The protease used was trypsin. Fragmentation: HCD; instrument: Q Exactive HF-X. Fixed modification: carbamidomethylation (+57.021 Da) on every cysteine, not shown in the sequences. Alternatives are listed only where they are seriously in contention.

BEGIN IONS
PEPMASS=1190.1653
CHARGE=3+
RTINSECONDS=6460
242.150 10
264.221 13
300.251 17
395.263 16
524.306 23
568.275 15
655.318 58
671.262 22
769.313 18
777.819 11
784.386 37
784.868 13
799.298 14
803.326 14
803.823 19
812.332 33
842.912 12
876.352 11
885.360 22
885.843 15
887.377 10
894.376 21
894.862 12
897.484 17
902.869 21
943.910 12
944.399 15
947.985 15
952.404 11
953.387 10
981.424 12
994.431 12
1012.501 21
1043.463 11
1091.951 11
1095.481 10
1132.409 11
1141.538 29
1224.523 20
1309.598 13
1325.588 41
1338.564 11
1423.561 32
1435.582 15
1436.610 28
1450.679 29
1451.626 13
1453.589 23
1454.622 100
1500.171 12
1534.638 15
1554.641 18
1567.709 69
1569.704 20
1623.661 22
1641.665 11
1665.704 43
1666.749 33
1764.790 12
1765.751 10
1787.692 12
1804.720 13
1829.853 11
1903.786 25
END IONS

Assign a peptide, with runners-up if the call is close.
STEHLSPNDNENDTSYVIES[+79.9663]DEDLEMEMLK[+4.0251]
Confidence: 99%

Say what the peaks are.
| m/z | ion |
|---|---|
| 264.221 | y2 |
| 395.263 | y3 |
| 524.306 | y4 |
| 568.275 | b5 |
| 769.313 | b14-NH3(2+) |
| 777.819 | b14(2+) |
| 784.386 | y6 |
| 812.332 | b15-H2O(2+) |
| 897.484 | y7 |
| 902.869 | b16(2+) |
| 952.404 | b17(2+) |
| 981.424 | b9 |
| 1012.501 | y8 |
| 1095.481 | b10 |
| 1141.538 | y9 |
| 1224.523 | b11 |
| 1325.588 | y11-H3PO4 |
| 1338.564 | b12 |
| 1423.561 | y11 |
| 1435.582 | b13-H2O |
| 1453.589 | b13 |
| 1454.622 | y12-H3PO4 |
| 1554.641 | b14 |
| 1567.709 | y13-H3PO4 |
| 1623.661 | b15-H2O |
| 1641.665 | b15 |
| 1665.704 | y13 |
| 1764.790 | y14 |
| 1787.692 | b16-NH3 |
| 1804.720 | b16 |
| 1829.853 | y15-H3PO4 |
| 1903.786 | b17 |

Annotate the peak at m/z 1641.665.
m/z 1641.665 is labelled b15, which refers to the first 15 residues (STEHLSPNDNENDTS), charge 1+.

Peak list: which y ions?
y2, y3, y4, y6, y7, y8, y9, y11, y13 and y14.

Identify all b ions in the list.
b5, b9, b10, b11, b12, b13, b14, b15, b16 and b17.